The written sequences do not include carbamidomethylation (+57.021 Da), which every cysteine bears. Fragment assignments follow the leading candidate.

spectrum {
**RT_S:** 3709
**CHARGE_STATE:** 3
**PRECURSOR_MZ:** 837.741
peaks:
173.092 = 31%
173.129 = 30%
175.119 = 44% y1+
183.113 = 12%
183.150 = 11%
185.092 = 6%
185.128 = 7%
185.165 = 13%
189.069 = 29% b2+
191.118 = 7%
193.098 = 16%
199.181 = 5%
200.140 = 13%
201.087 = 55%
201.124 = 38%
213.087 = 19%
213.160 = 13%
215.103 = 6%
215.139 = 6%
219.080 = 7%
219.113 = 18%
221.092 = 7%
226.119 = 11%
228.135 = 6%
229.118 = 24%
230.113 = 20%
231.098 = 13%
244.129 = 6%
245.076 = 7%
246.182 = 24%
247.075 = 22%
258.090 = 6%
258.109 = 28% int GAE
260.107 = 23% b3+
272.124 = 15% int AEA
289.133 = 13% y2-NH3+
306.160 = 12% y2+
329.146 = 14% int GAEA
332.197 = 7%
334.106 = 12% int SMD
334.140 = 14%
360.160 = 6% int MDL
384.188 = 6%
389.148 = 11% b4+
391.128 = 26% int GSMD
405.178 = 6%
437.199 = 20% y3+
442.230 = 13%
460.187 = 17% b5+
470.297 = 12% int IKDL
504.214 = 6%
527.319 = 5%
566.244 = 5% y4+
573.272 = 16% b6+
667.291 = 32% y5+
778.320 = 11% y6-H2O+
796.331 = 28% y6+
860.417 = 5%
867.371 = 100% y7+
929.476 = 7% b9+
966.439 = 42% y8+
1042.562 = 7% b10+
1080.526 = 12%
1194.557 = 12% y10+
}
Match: MGAEAIKDLLGSMDLVAETEMMR
Match probability: 0.99
Mods: none
Monoisotopic mass: 2510.1889 Da
Share of listed intensity explained: 50%
Bond coverage: 16 of 22
Protein's organism: Vibrio anguillarum
Neutral mass: 2510.201 Da

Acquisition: Source species: Vibrio anguillarum. Protease used: trypsin. The instrument was Q Exactive, and the fragmentation method was HCD.